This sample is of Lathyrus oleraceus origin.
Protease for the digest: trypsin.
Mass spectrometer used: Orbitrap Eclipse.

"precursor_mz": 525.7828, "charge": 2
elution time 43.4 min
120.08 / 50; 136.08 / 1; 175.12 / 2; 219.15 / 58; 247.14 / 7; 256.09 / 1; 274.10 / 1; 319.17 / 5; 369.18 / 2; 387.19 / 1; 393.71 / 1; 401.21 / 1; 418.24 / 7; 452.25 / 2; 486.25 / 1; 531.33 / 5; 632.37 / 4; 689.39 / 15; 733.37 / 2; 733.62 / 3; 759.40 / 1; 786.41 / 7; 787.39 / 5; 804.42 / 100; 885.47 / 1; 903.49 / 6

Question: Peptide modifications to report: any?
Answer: No.

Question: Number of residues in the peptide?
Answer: A total of 9 residues.

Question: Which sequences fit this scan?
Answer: FVDSQSVLR, probability 0.99

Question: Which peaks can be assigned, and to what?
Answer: 120.08 [F immonium]; 175.12 [y_1]; 219.15 [a_2]; 247.14 [b_2]; 393.71 [y_7-H2O²⁺]; 452.25 [y_8²⁺]; 689.39 [y_6]; 786.41 [y_7-H2O]; 787.39 [y_7-NH3]; 804.42 [y_7]; 885.47 [y_8-H2O]; 903.49 [y_8]

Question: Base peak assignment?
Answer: The peak at m/z 804.42 belongs to y_7, i.e. the last 7 residues (DSQSVLR), charge 1+.